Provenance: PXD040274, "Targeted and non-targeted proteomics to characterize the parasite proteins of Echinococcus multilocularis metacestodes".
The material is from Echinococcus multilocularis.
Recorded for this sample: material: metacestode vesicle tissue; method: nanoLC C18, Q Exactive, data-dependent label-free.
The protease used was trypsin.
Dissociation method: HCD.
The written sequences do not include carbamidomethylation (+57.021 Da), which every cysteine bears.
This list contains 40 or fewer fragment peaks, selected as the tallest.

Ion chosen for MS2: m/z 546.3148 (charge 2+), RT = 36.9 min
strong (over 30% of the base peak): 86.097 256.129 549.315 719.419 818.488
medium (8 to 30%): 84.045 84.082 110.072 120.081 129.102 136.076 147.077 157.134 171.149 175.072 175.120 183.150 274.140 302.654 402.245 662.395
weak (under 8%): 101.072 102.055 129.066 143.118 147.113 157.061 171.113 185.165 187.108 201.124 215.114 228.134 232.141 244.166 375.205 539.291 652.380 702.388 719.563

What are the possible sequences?
SSVVGIFGLGR (99%)

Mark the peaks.
| m/z | ion |
|---|---|
| 175.12 | y1+ |
| 232.14 | y2+ |
| 402.25 | y4+ |
| 549.32 | y5+ |
| 662.40 | y6+ |
| 719.42 | y7+ |
| 818.49 | y8+ |
| 175.07 | b2+ |
| 274.14 | b3+ |
| 215.11 | y2-NH3+ |
| 702.39 | y7-NH3+ |
| 157.06 | b2-H2O+ |
| 256.13 | b3-H2O+ |
| 147.08 | a2+ |
| 143.12 | int(GI-CO) |
| 171.11 | int(GI) |
| 187.11 | int(SV) |
| 228.13 | int(GLG) |
| 375.21 | int(GIFG) |
| 86.10 | immonium L/I |
| 120.08 | immonium F |

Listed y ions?
y1, y2, y4, y5, y6, y7 and y8.

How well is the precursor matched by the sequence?
The mass error is +1.4 ppm, as the calculated m/z is 546.3140.

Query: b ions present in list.
b2 and b3.

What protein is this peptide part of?
Glyoxylate reductase/hydroxypyruvate reductase (EmuJ_000332000, A0A068XTE4), residues 147 to 157.